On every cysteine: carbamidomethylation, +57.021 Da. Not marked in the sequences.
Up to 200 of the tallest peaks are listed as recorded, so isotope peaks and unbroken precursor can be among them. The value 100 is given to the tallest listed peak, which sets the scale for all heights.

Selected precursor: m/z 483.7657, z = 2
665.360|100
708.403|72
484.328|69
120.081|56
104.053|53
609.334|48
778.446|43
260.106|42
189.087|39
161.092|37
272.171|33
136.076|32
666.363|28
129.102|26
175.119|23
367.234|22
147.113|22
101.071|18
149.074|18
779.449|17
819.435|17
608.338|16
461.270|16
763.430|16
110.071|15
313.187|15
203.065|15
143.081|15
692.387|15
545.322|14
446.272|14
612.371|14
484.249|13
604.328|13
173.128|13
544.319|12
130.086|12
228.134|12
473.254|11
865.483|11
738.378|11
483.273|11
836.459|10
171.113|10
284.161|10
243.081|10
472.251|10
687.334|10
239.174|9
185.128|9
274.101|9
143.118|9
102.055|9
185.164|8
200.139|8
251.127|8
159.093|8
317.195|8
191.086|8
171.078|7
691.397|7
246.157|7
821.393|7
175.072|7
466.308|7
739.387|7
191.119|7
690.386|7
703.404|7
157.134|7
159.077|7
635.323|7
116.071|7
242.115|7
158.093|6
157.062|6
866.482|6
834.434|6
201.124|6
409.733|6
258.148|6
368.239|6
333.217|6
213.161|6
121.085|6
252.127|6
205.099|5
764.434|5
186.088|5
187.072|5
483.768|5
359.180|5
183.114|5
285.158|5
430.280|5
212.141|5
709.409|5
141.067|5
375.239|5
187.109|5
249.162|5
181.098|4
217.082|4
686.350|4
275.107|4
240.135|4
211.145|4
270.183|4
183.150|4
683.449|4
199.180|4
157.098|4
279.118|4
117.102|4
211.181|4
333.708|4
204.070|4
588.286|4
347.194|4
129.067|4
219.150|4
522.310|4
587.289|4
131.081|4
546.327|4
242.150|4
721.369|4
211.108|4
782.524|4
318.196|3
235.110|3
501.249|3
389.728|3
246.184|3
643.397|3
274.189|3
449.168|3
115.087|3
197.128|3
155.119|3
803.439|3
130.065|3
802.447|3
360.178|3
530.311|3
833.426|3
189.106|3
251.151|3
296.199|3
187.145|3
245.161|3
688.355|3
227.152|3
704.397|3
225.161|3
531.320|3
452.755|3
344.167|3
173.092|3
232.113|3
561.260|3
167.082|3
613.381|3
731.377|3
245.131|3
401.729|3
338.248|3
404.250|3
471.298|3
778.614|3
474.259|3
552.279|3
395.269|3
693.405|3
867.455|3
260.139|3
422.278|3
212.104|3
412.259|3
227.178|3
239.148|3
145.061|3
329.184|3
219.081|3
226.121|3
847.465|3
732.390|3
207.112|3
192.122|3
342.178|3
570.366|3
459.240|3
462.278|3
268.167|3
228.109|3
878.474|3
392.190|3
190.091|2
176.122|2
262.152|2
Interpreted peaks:
ion	m/z
y(1)	147.113
y(2)	246.184
y(3)	333.217
y(4)	404.250
y(5)	461.270
y(6)	608.338
y(7)	665.360
y(8)	778.446
y(8)(2+)	389.728
y(9)	865.483
b(2)	189.087
y(1)-18	129.102
y(1)-17	130.086
y(9)-18	847.465
b(2)-18	171.078
b(3)-18	284.161
a(2)	161.092
precursor(2+)	483.768
F immonium	120.081
F immonium M+1	121.085
b(2) M+1	190.091
y(5) M+1	462.278
y(7) M+1	666.363
y(8) M+1	779.449
y(9) M+1	866.482
Likeliest peptide: TSIGFGASVK - firm
Modifications: none | Calculated monoisotopic mass: 965.5182 Da | Bonds covered: 9 of 9 | Species: Rhizobium johnstonii | Measured neutral mass: 965.517 Da | Order not fixed by the main ion series: none
Probably mixed in: SDAFNLAAR, 2+, precursor 482.74. Ions: y(1) 175.119, b(2) 203.065, y(2) 246.157, b(3) 274.101, y(3) 317.195, y(4) 430.280, y(5) 544.319

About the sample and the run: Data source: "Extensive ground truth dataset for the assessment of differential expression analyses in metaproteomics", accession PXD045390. Proteins were cut into peptides with trypsin. MS2 spectra: HCD, acquired on Orbitrap Exploris 480.